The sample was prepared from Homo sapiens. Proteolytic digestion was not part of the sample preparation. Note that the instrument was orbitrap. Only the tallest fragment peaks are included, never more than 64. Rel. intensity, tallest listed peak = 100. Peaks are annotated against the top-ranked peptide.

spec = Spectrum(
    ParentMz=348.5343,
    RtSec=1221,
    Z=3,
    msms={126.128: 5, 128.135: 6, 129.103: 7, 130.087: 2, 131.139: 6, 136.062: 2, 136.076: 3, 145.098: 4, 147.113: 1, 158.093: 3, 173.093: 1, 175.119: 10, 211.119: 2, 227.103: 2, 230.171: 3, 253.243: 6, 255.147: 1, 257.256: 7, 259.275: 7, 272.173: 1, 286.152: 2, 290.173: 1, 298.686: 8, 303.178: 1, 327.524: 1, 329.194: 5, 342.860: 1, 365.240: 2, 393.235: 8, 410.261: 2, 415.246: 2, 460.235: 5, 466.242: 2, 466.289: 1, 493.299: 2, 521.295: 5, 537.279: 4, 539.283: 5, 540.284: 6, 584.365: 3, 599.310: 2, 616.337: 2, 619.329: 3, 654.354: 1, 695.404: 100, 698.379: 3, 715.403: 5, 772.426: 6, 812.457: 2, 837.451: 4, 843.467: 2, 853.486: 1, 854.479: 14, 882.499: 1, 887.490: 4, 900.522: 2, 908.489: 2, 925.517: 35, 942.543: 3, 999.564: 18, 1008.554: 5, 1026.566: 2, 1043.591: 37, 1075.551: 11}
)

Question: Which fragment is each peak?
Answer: y1 +R (175.119) | y2 +P (272.173) | y4 +MG (460.235) | y5 +R (616.337) | y8 +ARV (942.543) | b2 +TA (173.093) | b3 +R (329.194) | b5 +VR (584.365) | b6 +M (715.403) | b7 +G (772.426) | y1-NH3 (158.093) | y2-NH3 (255.147) | y5-NH3 (599.310) | y7-NH3 (854.479) | y8-NH3 (925.517) | b6-NH3 (698.379) | a2 (145.098) | parent-NH3³⁺ (342.860) | parent (1043.591)

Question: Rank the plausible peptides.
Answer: TARVRMGPR - 99%

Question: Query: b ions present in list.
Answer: b2, b3, b5, b6 and b7.

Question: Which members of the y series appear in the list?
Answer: y1, y2, y4, y5 and y8.

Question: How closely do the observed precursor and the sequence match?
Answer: With a calculated m/z of 348.5345, the error comes to -0.7 ppm.